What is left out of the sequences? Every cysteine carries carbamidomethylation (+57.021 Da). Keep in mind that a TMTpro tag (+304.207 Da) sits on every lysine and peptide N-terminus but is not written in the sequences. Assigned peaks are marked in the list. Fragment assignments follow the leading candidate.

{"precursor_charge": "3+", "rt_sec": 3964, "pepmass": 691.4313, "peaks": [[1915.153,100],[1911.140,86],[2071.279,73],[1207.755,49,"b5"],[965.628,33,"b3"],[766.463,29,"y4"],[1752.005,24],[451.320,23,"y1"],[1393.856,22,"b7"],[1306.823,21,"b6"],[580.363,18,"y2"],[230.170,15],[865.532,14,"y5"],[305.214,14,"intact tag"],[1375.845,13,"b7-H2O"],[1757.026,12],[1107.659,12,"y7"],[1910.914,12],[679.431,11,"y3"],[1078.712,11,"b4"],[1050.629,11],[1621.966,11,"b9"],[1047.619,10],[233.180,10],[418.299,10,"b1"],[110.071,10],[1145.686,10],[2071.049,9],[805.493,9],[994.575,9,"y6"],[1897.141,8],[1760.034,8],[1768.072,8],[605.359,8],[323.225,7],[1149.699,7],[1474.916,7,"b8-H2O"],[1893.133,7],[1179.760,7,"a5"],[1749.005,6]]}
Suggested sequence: LKDLEVSVEK [almost certain]
Formula: C75[13C]21H165N15[15N]6O27
Bond coverage: 8 of 9
Measured neutral mass: 2071.272 Da

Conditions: The origin of the sample is Rattus norvegicus. The sample: material: hippocampus; time: aged (70 weeks old at start); tmt mix: ethanol gavage and water gavage rats; fraction: 8. Digestion was done with trypsin. Instrument of acquisition: Q Exactive HF.